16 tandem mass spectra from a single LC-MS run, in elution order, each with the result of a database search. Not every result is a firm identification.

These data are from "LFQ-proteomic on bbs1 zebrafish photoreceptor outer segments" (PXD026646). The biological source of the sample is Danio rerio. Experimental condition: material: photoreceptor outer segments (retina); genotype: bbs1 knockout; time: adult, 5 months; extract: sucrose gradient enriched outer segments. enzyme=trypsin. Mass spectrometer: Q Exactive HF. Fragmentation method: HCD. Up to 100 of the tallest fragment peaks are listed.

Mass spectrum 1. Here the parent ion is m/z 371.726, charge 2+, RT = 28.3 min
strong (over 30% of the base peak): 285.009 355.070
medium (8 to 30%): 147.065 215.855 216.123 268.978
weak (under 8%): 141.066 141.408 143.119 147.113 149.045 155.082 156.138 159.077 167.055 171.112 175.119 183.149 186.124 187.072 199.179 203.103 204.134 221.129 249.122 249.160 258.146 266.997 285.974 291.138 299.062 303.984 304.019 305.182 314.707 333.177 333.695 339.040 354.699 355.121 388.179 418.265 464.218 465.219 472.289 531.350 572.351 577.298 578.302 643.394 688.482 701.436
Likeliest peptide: NPLITGK
How sure: good, 90%
Modifications: none; Molecular formula: C33H59N9O10; Calculated mass: 741.4385 Da; Share of listed intensity explained: 8%; Protein's organism: Danio rerio
Matched peaks: 418.265 [y4]; 305.182 [y3]; 314.707 [y6(2+)]; 147.113 [y1]; 531.350 [y5]; 204.134 [y2]; 186.124 [y2-H2O]

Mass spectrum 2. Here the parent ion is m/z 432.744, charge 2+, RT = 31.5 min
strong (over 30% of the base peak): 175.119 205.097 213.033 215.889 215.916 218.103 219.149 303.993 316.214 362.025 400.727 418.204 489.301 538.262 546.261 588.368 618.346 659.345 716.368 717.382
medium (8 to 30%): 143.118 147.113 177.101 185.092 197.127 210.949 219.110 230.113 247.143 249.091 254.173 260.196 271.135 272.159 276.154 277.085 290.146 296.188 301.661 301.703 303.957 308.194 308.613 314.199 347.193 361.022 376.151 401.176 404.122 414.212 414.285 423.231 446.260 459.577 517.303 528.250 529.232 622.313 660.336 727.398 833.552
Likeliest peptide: FVTAVAEK
How sure: good, 90%
Modifications: none; Molecular formula: C40H65N9O12; Calculated mass: 863.4753 Da; Share of listed intensity explained: 15%
Matched peaks: 219.149 [a2]; 618.346 [y6]; 147.113 [y1]; 276.154 [y2]; 446.260 [y4]; 517.303 [y5]; 347.193 [y3]; 247.143 [b2]

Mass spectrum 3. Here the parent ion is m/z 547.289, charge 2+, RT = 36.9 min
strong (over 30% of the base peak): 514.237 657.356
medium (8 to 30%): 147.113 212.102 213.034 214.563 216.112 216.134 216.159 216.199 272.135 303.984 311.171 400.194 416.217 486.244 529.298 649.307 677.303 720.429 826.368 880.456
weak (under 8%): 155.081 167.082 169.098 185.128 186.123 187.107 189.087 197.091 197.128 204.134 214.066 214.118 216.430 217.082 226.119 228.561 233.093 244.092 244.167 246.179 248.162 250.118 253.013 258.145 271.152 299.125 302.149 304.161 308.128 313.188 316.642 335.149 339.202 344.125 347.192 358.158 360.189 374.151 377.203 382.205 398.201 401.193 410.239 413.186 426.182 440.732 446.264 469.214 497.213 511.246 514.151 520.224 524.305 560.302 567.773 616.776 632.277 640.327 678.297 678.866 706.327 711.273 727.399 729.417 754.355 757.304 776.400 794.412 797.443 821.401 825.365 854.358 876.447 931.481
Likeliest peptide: VNC(cam)PVYITK
How sure: good, 90%
Modifications: carbamidomethylation on C3; Molecular formula: C49H80N12O14S; Calculated mass: 1092.5638 Da; Share of listed intensity explained: 9%; Protein's organism: Danio rerio
Matched peaks: 720.429 [y6]; 147.113 [y1]; 880.456 [y7]; 214.118 [b2]; 440.732 [y7(2+)]; 248.162 [y2]; 524.305 [y4]; 197.091 [b2-NH3]; 186.123 [a2]; 374.151 [b3]

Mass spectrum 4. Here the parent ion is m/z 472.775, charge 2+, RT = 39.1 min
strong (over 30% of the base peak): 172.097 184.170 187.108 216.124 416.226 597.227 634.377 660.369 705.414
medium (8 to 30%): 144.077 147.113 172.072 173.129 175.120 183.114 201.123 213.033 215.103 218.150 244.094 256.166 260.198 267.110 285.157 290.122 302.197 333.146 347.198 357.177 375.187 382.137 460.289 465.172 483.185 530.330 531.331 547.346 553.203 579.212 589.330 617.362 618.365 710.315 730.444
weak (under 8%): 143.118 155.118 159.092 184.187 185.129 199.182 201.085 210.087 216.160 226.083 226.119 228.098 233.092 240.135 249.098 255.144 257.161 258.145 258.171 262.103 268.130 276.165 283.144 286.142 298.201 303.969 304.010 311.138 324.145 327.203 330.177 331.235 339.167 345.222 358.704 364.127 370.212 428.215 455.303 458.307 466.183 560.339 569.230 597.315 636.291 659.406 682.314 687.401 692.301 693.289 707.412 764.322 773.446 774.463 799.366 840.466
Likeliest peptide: DVAVQALTK
How sure: good, 90%
Modifications: none; Molecular formula: C41H73N11O14; Calculated mass: 943.5338 Da; Share of listed intensity explained: 8%; Protein's organism: Danio rerio
Matched peaks: 187.108 [a2]; 147.113 [y1]; 730.444 [y7]; 215.103 [b2]; 268.130 [b3-H2O]; 659.406 [y6]; 560.339 [y5]; 258.145 [a3]; 286.142 [b3]
Likely interfering peptide: NGIAELATR, charge 2, m/z 472.76; its peaks: 172.072 [b2]; 175.120 [y1]; 276.165 [y2]; 285.157 [b3]; 460.289 [y4]; 589.330 [y5]; 660.369 [y6]; 773.446 [y7]

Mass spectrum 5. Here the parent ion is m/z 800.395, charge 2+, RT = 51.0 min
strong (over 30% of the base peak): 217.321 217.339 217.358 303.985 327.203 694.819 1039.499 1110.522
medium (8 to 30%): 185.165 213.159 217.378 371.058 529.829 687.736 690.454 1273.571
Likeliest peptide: VLNYADGHFYTATK
How sure: good, 90%
Modifications: none; Molecular formula: C74H106N18O22; Calculated mass: 1598.7729 Da; Share of listed intensity explained: 35%; Protein's organism: Danio rerio
Matched peaks: 1110.522 [y10]; 1039.499 [y9]; 327.203 [b3]; 213.159 [b2]; 1273.571 [y11]; 185.165 [a2]

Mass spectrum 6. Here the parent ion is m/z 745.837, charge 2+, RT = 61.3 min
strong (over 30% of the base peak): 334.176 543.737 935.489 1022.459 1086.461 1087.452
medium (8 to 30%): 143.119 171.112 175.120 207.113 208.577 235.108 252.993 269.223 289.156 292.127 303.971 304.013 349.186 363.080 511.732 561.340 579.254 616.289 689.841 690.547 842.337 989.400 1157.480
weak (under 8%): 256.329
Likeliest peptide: GLYAPFDC(cam)TATM(ox)K
How sure: good, 90%
Modifications: carbamidomethylation on C8 and oxidation on M12; Molecular formula: C65H99N15O21S2; Calculated mass: 1489.6581 Da; Share of listed intensity explained: 61%
Matched peaks: 1086.461 [y9]; 334.176 [b3]; 1022.459 [y9-CH4SO]; 543.737 [y9(2+)]; 842.337 [y7]; 143.119 [a2]; 171.112 [b2]; 989.400 [y8]; 511.732 [y9-CH4SO(2+)]; 207.113 [int. YA-CO]; 1157.480 [y10]; 235.108 [int. YA]; 579.254 [y10(2+)]

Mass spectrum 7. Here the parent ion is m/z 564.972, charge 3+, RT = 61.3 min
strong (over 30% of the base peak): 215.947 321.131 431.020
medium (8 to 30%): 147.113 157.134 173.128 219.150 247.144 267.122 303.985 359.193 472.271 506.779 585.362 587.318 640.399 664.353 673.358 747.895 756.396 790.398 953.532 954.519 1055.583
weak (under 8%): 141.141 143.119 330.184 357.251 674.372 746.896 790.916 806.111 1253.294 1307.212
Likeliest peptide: ISFPGHTPSEPVSPLK
How sure: good, 90%
Modifications: none; Molecular formula: C78H121N19O23; Calculated mass: 1691.8883 Da; Share of listed intensity explained: 22%; Protein's organism: Danio rerio
Matched peaks: 673.358 [y13(2+)]; 953.532 [y9]; 147.113 [y1]; 173.128 [a2]; 640.399 [y6]; 664.353 [y13-H2O(2+)]; 790.398 [y15(2+)]; 587.318 [y11-H2O(2+)]; 330.184 [b3-H2O]; 746.896 [y14(2+)]; 357.251 [y3]

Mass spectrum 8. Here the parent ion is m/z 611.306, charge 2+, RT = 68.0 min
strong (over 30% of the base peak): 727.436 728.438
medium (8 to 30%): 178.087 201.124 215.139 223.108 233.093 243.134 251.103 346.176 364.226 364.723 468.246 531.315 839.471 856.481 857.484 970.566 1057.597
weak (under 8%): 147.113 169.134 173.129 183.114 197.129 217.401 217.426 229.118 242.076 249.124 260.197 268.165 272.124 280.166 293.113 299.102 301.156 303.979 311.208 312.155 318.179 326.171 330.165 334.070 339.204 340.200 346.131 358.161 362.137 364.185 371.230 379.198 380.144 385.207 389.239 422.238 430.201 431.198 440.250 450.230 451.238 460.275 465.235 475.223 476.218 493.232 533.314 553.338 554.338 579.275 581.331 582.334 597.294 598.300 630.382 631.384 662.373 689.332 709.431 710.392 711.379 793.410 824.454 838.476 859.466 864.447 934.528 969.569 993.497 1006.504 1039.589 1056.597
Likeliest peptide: DIEAMDSSILK
How sure: good, 90%
Modifications: none; Molecular formula: C51H88N12O20S; Calculated mass: 1220.5959 Da; Share of listed intensity explained: 8%; Protein's organism: Danio rerio
Matched peaks: 201.124 [a2]; 260.197 [y2]; 330.165 [a3]; 147.113 [y1]; 864.447 [y8]; 993.497 [y9]; 229.118 [b2]; 662.373 [y6]; 793.410 [y7]; 358.161 [b3]

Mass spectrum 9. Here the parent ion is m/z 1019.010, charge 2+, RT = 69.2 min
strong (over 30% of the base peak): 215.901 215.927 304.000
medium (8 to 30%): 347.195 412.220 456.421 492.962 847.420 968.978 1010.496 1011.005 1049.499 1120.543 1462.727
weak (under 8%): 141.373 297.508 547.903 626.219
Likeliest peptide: TPVNYTQLAAMHVTYAEK
How sure: good, 90%
Modifications: none; Molecular formula: C91H141N23O28S; Calculated mass: 2036.0037 Da; Share of listed intensity explained: 31%; Protein's organism: Danio rerio
Matched peaks: 1120.543 [y10]; 1011.005 [prec-NH3(2+) isotope]; 1049.499 [y9]; 847.420 [y7]; 1462.727 [y13]; 1010.496 [prec-NH3(2+)]; 347.195 [y3]; 412.220 [b4]

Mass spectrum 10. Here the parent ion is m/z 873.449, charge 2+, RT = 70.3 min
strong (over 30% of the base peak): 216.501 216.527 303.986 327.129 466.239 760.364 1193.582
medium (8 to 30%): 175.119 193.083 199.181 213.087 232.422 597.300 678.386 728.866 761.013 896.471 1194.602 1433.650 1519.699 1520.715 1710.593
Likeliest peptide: LIPDNPAEM(ox)ALVYQR
How sure: good, 90%
Modifications: oxidation on M9; Molecular formula: C77H124N20O24S; Calculated mass: 1744.8818 Da; Share of listed intensity explained: 55%; Protein's organism: Danio rerio
Matched peaks: 760.364 [y13(2+)]; 466.239 [y3]; 1193.582 [y10]; 327.129 [int. PDN]; 199.181 [a2]; 1520.715 [y13 isotope]; 1519.699 [y13]; 213.087 [int. PD]; 896.471 [y7]; 678.386 [y5]; 175.119 [y1]; 597.300 [y10(2+)]

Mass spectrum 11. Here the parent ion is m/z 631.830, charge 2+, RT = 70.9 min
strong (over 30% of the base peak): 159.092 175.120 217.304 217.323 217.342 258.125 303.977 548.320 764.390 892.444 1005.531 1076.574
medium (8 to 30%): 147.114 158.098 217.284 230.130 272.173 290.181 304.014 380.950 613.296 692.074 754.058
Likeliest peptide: WALQSEPYLR
How sure: firm, 99%
Modifications: none; Molecular formula: C59H87N15O16; Calculated mass: 1261.6455 Da; Share of listed intensity explained: 53%; Protein's organism: Danio rerio
Matched peaks: 764.390 [y6]; 1005.531 [y8]; 548.320 [y4]; 892.444 [y7]; 258.125 [b2]; 1076.574 [y9]; 159.092 [immonium W]; 175.120 [y1]; 230.130 [a2]

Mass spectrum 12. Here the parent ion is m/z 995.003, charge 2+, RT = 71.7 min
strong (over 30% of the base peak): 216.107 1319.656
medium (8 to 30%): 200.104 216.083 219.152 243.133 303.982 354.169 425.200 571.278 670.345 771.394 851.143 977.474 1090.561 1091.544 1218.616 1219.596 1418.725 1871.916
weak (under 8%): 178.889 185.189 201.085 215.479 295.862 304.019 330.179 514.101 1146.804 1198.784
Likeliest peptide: ELEAQVTQLNEQMNTLK
How sure: good, 90%
Modifications: none; Molecular formula: C83H141N23O31S; Calculated mass: 1987.9885 Da; Share of listed intensity explained: 44%; Protein's organism: Danio rerio
Matched peaks: 1319.656 [y11]; 977.474 [y8]; 1090.561 [y9]; 1418.725 [y12]; 571.278 [b5]; 1218.616 [y10]; 243.133 [b2]; 670.345 [b6]; 771.394 [b7]; 425.200 [b4-H2O]; 200.104 [int. AQ]; 354.169 [b3-H2O]; 201.085 [int. EA]

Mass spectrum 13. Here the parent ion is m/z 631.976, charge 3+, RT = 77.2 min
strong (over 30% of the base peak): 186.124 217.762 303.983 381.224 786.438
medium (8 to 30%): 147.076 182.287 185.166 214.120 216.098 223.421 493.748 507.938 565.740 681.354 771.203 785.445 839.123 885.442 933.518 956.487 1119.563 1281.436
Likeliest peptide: NVNYVNAYAEFVEPHK
How sure: good, 90%
Modifications: none; Molecular formula: C87H124N22O26; Calculated mass: 1892.9057 Da; Share of listed intensity explained: 26%; Protein's organism: Danio rerio
Matched peaks: 186.124 [a2]; 381.224 [y3]; 1119.563 [y9]; 956.487 [y8]; 214.120 [b2]; 885.442 [y7]

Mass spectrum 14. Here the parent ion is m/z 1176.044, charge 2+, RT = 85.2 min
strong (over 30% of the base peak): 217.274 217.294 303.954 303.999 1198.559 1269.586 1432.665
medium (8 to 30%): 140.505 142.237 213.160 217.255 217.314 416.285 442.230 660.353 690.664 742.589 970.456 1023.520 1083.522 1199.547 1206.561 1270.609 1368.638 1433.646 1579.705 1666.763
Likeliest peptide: IVNDDQSFYADIYM(ox)EDGVIK
How sure: firm, 99%
Modifications: oxidation on M14; Molecular formula: C104H155N23O37S; Calculated mass: 2350.0675 Da; Share of listed intensity explained: 38%; Protein's organism: Danio rerio
Matched peaks: 1432.665 [y12]; 1269.586 [y11]; 1198.559 [y10]; 970.456 [y8]; 1579.705 [y13]; 1666.763 [y14]; 1083.522 [y9]; 213.160 [b2]; 442.230 [b4]; 660.353 [y6]; 416.285 [y4]

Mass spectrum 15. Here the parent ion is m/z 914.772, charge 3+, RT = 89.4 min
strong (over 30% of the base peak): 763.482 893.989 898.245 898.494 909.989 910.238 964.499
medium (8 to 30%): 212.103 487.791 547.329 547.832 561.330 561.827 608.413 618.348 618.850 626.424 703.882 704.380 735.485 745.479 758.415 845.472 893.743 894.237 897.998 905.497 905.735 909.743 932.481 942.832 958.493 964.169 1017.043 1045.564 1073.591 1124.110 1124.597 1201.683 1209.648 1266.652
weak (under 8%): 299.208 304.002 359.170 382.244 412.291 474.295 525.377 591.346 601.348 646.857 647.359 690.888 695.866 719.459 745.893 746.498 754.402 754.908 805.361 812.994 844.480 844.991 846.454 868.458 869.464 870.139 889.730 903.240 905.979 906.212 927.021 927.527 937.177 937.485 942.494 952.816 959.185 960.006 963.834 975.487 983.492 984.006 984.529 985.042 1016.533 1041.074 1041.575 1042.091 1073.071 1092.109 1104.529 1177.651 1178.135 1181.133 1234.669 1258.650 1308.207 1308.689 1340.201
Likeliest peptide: LPSPPVTPGM(ox)EC(cam)SGVIEAVGEEVTDR
How sure: tentative, 60%
Matched peaks: 805.361 [y7]; 975.487 [y9]; 1104.529 [y10]; 591.346 [b6]

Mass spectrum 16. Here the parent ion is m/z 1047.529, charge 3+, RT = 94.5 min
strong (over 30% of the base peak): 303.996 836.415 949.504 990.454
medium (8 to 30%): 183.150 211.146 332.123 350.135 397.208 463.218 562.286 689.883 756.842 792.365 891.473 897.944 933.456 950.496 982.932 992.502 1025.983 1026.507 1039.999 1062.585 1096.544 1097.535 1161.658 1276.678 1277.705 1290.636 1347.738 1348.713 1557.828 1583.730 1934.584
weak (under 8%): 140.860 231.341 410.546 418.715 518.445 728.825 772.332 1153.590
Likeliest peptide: DSFIVYQGHHGDVGAPIADVILPGAAYTEK
How sure: good, 90%
Modifications: none; Molecular formula: C143H214N36O44; Calculated mass: 3139.5615 Da; Share of listed intensity explained: 65%; Protein's organism: Danio rerio
Matched peaks: 836.415 [y8]; 990.454 [b19(2+)]; 949.504 [y9]; 792.365 [b15(2+)]; 1062.585 [y10]; 1583.730 [b15]; 1039.999 [b20(2+)]; 950.496 [y19(2+)]; 463.218 [b4]; 1276.678 [y12]; 183.150 [int. PI-CO]; 332.123 [b3-H2O]; 350.135 [b3]; 1096.544 [b21(2+)]; 1347.738 [y13]; 397.208 [int. PIAD]; 562.286 [b5]; 1557.828 [y15]; 756.842 [b14(2+)]; 1161.658 [y11]; 211.146 [int. PI]; 418.715 [y8(2+)]